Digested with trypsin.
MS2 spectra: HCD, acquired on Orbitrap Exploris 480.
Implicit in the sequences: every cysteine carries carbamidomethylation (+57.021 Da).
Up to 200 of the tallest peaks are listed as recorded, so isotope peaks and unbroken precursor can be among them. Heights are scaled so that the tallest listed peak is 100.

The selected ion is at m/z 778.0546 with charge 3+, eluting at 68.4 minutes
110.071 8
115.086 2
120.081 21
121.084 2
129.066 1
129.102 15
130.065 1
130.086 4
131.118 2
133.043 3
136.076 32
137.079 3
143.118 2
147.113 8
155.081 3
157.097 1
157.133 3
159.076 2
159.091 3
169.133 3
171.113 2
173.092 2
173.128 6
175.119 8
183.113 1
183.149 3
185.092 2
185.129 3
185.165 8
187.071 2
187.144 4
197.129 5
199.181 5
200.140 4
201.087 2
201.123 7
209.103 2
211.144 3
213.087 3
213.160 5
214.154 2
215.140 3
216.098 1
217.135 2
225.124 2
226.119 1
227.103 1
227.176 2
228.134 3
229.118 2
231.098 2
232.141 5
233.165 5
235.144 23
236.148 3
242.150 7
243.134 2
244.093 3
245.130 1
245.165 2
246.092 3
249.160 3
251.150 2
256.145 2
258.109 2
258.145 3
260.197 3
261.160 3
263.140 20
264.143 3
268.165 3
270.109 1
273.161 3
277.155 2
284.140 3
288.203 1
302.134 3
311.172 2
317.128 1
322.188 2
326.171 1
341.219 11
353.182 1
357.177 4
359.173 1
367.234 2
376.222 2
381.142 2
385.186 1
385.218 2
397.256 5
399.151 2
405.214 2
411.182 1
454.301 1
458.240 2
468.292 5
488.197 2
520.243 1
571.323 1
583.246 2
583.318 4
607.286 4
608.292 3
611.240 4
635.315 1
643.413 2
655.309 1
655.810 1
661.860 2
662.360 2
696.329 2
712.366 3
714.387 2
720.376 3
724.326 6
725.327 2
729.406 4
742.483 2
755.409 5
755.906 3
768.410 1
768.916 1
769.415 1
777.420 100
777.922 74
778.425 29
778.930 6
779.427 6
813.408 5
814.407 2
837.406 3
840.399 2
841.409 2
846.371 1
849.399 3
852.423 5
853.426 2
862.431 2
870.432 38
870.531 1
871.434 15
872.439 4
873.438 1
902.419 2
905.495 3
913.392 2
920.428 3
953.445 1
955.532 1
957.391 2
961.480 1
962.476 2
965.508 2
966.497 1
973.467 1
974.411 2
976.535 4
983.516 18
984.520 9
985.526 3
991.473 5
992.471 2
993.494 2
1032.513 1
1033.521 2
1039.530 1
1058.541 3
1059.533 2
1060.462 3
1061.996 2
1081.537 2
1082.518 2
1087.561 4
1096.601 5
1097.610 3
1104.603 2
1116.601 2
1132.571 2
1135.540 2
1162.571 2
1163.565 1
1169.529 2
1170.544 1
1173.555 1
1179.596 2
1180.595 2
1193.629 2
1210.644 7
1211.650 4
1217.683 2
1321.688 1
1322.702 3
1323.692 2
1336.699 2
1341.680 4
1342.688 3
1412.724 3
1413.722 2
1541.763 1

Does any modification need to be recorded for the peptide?
No.

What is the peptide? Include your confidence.
VYLQDATEAMNLLGTEDAHLK
How sure: 99%

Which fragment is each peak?
y8 (870.432), imm(Y) (136.076), a2 (235.144), b2 (263.140), y9 (983.516), y8 isotope (871.434), y1-H2O (129.102), int. NLL (341.219), y9 isotope (984.520), y1 (147.113), imm(H) (110.071), int. LQ (242.150), y11 (1210.644), b9 (991.473), y3 (397.256), y10 (1096.601), y4 (468.292), y7 (813.408), int. LL-CO (199.181), y8-H2O (852.423), y8 2nd isotope (872.439), y11 isotope (1211.650), y12 (1341.680), y1-NH3 (130.086), int. LQD (357.177), int. NL-CO (200.140), y5 (583.318), int. YL-CO (249.160), int. QD (244.093), a2 isotope (236.148), y2 (260.197), y9 2nd isotope (985.526), int. NL (228.134), y6 (712.366), y10 isotope (1097.610), b2 isotope (264.143), int. ATE (302.134), y12 isotope (1342.688), int. MN (246.092), b8 (920.428), y13 (1412.724), imm(Y) isotope (137.079), int. TE-H2O (213.087), int. AT-H2O (155.081), b9 isotope (992.471), int. LG-CO (143.118), int. HL (251.150), int. LG (171.113), int. EA (201.087), int. LL (227.176), int. TE (231.098), int. YL (277.155), int. DA (187.071), y9-H2O (965.508), int. LQ-CO (214.154), y7 isotope (814.407), int. AT (173.092), y8-H2O isotope (853.426), b8-H2O (902.419), int. AHL (322.188), int. GT (159.076), int. AH (209.103), int. YLQ (405.214), b3 (376.222), y11-NH3 (1193.629), y13 isotope (1413.722), b9-H2O (973.467), int. YLQD (520.243), int. QD-CO (216.098), y8 3rd isotope (873.438), int. AMN (317.128), int. MNL (359.173), y9-NH3 (966.497), b2-H2O (245.130), y14 (1541.763)